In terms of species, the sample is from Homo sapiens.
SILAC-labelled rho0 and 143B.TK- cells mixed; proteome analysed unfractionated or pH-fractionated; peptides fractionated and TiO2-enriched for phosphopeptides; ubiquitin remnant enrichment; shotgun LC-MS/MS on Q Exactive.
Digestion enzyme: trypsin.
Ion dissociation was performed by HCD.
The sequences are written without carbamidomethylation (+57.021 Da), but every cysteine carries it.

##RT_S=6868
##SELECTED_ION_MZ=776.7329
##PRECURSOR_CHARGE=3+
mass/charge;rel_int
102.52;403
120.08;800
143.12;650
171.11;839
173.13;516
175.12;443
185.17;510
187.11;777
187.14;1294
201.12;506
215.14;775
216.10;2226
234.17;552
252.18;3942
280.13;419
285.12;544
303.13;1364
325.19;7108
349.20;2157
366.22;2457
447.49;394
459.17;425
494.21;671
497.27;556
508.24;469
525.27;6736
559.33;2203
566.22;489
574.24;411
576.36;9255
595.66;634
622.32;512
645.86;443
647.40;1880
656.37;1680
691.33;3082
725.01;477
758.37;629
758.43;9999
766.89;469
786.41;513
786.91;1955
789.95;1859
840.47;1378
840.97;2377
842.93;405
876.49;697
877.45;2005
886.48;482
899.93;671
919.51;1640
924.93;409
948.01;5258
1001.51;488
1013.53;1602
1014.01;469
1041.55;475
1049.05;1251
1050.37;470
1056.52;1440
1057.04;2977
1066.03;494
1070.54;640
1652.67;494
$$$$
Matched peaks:
  175.12 y1+
  656.37 y12++
  789.95 y15++
  840.47 y16++
  919.51 y18++
  948.01 y19++
  1013.53 y20++
  1057.04 y21++
  216.10 b2+
  303.13 b3+
  285.12 b3-H2O+
  840.97 y16++ isotope
Best match: TNSMGSATGPLPGTKVEPTVLDR (90%)
Calculated monoisotopic mass: 2327.1791 Da
Precursor mass error: -1.0 ppm
Intensity explained: 23%
Bonds covered: 8 of 22
Species: Homo sapiens
Measured neutral mass: 2327.177 Da